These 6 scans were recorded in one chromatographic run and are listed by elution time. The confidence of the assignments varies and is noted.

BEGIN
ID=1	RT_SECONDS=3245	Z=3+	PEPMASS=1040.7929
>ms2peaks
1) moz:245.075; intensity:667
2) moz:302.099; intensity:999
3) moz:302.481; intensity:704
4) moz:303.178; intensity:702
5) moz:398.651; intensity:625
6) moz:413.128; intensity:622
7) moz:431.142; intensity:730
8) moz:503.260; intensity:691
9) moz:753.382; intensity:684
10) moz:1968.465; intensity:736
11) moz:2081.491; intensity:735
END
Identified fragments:
303.178	y2+
503.260	y4+
302.099	b3+
431.142	b4+
413.128	b4-H2O+
245.075	internal-DE
Candidate peptides: {"ADDEYEGGPDQLAEKM[+15.9949]DQLDEHLAEQR isolated at M+2": 0.55}

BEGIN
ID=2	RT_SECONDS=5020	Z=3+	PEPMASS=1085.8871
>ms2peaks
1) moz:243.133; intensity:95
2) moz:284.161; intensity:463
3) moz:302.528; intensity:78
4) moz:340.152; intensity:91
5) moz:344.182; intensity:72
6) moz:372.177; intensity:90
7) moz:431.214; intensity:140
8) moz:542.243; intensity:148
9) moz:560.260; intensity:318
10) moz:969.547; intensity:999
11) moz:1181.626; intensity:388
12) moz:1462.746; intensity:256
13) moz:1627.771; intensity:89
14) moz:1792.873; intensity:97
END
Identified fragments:
969.547	y9+
1181.626	y11+
1462.746	y14+
431.214	b4+
560.260	b5+
1792.873	b17+
284.161	b3-H2O+
542.243	b5-H2O+
243.133	internal-LE
344.182	internal-TLE
372.177	internal-LEE
Candidate peptides: {"STLEEVGEADVVLHVVDGSHPDPAGQLQTVR isolated at M+1": 0.60}

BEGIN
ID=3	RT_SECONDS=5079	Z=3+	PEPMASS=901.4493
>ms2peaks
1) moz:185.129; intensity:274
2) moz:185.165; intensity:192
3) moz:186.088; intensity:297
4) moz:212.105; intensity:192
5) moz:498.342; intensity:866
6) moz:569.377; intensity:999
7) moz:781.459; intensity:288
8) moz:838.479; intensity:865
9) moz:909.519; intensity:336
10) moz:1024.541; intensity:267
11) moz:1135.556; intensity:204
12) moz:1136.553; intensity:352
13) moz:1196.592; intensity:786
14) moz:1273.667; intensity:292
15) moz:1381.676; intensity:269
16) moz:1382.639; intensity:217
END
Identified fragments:
498.342	y4+
569.377	y5+
781.459	y7+
838.479	y8+
909.519	y9+
1024.541	y10+
1196.592	y12+
1381.676	y14+
1135.556	b10+
185.165	a2+
185.129	internal-IA
186.088	internal-GQ
1136.553	b10+ isotope
Candidate peptides: {"LVGLQM[+15.9949]YDAQIAGQGDDAGPDAPLIR isolated at M+2": 0.90}
Order not shown by the fragments: L1-Q10, I11-A12, G13-Q14, G15-D16, P20-D21, P23-R26

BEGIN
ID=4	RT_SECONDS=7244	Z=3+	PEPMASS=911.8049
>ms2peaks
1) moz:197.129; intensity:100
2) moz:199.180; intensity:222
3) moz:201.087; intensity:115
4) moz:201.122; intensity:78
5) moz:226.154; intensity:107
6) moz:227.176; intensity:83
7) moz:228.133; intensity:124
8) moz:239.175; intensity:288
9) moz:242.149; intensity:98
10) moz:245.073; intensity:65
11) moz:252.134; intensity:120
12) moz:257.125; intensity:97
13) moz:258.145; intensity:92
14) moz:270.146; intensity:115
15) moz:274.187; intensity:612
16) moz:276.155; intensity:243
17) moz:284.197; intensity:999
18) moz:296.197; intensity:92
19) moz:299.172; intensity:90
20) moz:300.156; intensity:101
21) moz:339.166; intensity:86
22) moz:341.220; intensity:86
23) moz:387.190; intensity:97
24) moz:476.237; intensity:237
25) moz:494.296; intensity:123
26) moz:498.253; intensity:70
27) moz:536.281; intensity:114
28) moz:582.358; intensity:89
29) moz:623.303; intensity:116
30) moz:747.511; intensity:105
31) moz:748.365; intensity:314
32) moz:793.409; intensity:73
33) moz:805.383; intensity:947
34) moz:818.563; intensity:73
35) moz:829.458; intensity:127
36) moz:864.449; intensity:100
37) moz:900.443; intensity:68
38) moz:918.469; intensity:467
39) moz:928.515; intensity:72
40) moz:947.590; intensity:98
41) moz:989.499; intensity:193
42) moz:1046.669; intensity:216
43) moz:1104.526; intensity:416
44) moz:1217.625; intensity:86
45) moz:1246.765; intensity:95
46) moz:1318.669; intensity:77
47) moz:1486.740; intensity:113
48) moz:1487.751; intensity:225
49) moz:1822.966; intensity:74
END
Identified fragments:
276.155	y2+
476.237	y4+
623.303	y5+
793.409	y7+
864.449	y8+
284.197	b3+
582.358	b6+
258.145	y2-H2O+
387.190	y3-H2O+
494.296	b5-NH3+
242.149	internal-AGL
257.125	internal-NAA
299.172	internal-LNA
341.220	internal-LLN
Candidate peptides: {"VALLNAAEEVELAM[+15.9949]RIEAGLFAEEK isolated at M+1": 0.50, "VALLN[+0.9840]AAEEVELAM[+15.9949]RIEAGLFAEEK": 0.40}
The 1 Da shift has two readings: isotope or deamidation.

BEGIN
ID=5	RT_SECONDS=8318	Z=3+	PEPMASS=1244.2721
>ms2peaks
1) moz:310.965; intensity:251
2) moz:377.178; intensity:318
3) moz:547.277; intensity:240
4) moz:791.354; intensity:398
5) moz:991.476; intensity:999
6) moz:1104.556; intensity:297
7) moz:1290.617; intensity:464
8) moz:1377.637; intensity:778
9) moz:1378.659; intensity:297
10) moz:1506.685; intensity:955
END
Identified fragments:
377.178	y3+
547.277	y5+
791.354	y7+
991.476	y9+
1104.556	y10+
1290.617	y12+
1377.637	y13+
1506.685	y14+
Candidate peptides: {"FADGELEQITVDHSVVQELIESGELTVEDAVSDR isolated at M+1": 0.55}

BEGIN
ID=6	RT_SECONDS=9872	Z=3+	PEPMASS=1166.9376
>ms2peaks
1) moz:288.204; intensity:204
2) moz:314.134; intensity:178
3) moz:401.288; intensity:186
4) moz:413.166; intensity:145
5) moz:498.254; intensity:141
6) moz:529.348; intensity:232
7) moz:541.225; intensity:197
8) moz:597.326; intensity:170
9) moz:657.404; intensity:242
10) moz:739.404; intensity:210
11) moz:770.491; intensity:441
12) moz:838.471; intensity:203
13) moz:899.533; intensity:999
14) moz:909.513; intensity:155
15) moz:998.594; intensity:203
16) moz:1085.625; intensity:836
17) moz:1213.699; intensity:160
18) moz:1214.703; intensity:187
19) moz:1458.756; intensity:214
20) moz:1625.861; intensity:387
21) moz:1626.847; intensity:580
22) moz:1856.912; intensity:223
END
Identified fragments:
288.204	y2+
401.288	y3+
529.348	y4+
657.404	y5+
770.491	y6+
899.533	y7+
998.594	y8+
1085.625	y9+
1213.699	y10+
1625.861	y14+
498.254	b5+
413.166	internal-PADE
541.225	internal-PADEQ
1214.703	y10+ isotope
Candidate peptides: {"GLPTEALVAAVSAALEFDDPADEQSVELQQLLR isolated at M+3": 0.90}
Order not shown by the fragments: G1-E5, A6-D19, P20-E23, L32-R33

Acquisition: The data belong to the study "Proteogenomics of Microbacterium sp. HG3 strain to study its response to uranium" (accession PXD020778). Source species: Microbacterium sp. Protease: trypsin. Instrument: Q Exactive HF.